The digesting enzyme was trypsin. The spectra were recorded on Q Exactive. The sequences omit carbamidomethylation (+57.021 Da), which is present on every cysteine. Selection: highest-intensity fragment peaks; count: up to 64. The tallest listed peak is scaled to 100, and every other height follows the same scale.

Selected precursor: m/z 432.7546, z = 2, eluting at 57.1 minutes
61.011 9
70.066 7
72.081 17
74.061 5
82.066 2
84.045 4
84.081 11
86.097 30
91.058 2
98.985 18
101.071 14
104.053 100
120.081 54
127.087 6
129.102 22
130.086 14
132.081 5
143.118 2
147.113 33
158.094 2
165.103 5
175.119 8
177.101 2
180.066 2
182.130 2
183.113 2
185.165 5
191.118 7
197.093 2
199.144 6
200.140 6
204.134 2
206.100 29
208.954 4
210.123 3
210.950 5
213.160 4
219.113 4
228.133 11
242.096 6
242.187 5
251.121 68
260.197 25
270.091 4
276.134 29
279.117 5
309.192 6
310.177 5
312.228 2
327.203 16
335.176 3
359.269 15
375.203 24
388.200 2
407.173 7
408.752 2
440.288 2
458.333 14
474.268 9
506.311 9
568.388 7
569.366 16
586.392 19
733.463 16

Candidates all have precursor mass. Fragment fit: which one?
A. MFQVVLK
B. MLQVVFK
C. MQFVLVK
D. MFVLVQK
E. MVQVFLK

MFQVVLK, candidate A. Ion types: b and y; matched: 8 for A, 2 for B, 5 for C, 4 for D and 3 for E.

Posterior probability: 0.99
Peak labels:
- immonium V, 72.081
- immonium Q-NH3, 84.045
- immonium K-NH3, 84.081
- immonium L/I, 86.097
- immonium Q, 101.071
- immonium M, 104.053
- immonium F, 120.081
- y1-H2O, 129.102
- y1-NH3, 130.086
- y1, 147.113
- int VL-CO, 185.165
- int VV, 199.144
- int QV-CO, 200.140
- int VL, 213.160
- int QV, 228.133
- y2-H2O, 242.187
- a2, 251.121
- y2, 260.197
- int FQ, 276.134
- b2, 279.117
- int VVL, 312.228
- int QVV, 327.203
- y3, 359.269
- int FQV, 375.203
- b3, 407.173
- int QVVL, 440.288
- y4, 458.333
- int FQVV, 474.268
- y5-NH3, 569.366
- y5, 586.392
- y6, 733.463